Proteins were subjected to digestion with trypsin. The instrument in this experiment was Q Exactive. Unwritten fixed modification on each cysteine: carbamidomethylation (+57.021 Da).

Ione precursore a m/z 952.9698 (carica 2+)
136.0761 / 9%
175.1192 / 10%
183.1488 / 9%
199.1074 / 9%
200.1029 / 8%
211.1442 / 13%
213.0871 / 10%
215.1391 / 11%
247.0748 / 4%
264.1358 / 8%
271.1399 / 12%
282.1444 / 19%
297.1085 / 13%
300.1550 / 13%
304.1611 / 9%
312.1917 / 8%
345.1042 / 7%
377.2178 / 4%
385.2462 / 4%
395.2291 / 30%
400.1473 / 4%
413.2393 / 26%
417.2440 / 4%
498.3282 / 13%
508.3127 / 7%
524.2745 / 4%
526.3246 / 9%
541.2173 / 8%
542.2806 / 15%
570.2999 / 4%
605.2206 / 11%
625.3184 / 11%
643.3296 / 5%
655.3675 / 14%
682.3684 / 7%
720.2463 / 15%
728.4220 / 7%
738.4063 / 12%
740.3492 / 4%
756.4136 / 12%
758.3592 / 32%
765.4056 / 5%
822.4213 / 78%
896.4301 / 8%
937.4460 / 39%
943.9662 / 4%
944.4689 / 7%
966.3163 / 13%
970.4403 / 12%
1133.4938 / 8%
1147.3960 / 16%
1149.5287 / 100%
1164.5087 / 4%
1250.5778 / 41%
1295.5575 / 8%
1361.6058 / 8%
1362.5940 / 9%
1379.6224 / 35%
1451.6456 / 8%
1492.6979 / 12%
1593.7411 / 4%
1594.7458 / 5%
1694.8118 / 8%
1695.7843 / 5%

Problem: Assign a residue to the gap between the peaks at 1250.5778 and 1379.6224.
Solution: The spacing of 129.0446 matches glutamate (E), whose residue mass is 129.0426.

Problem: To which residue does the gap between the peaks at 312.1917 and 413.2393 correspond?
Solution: Measured gap 101.0476 versus residue mass 101.0477: a match to threonine (T).

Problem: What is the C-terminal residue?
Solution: The residue is arginine (R).

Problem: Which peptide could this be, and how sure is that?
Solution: LPTTLETPDN(+0.98)GGGPHLER
Probability correct: 99%

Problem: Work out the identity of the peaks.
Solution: y1 = 175.12, a2 = 183.15, PT internal = 199.11, b2 = 211.14, PD internal = 213.09, TL internal = 215.14, PTT-18 internal = 282.14, PTT internal = 300.16, y2 = 304.16, b3 = 312.19, DN(+0.98)GG internal = 345.10, a4 = 385.25, b4-18 = 395.23, b4 = 413.24, y3 = 417.24, a5 = 498.33, b5-18 = 508.31, b5 = 526.32, PTTLE internal = 542.28, PTTLET internal = 643.33, b6 = 655.37, a7 = 728.42, b7-18 = 738.41, b7 = 756.41, y7 = 765.41, y8 = 822.42, y17(2+) = 896.43, y9 = 937.45, precursor-18(2+) = 943.97, precursor-17(2+) = 944.47, y11 = 1149.53, y12 = 1250.58, y13-18 = 1361.61, y13-17 = 1362.59, y13 = 1379.62, y14 = 1492.70, y15 = 1593.74, y15 isotope = 1594.75, y16 = 1694.81

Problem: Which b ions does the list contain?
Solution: b2, b3, b4, b5, b6 and b7.

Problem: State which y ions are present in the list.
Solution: y1, y2, y3, y7, y8, y9, y11, y12, y13, y14, y15, y16 and y17.

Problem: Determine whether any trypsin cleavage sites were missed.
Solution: Zero.

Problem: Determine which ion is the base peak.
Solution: m/z 1149.5287 is identified as y11, representing the last 11 residues (PDNGGGPHLER), charge 1+.